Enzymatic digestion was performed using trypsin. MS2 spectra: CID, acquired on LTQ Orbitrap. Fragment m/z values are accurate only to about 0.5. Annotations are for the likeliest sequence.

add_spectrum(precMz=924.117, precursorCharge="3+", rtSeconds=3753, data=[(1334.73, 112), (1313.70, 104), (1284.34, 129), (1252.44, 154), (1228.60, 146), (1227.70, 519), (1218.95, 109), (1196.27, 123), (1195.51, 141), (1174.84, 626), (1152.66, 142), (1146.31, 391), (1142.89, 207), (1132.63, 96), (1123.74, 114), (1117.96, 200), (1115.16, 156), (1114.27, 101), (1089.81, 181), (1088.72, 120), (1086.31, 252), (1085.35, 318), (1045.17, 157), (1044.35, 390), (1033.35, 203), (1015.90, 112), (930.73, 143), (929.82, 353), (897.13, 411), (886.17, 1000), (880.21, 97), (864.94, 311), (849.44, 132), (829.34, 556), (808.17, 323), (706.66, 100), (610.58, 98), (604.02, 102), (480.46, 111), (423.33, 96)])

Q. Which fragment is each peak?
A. 480.46 (y4), 706.66 (y6), 610.58 (y10^2), 1334.73 (y11), 929.82 (y16^2), 1015.90 (y18^2), 1044.35 (y19^2), 1117.96 (y20^2), 1174.84 (y21^2), 829.34 (y22^3), 886.17 (y24^3), 423.33 (b4), 897.13 (b17^2), 1033.35 (b19^2), 1089.81 (b20^2), 1146.31 (b21^2), 1227.70 (b22^2), 1284.34 (b23^2), 604.02 (b12-H2O^2)

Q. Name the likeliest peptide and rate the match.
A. DGLHNM[+15.9949]GGDPITVIDEIRDLLYIGK [confident]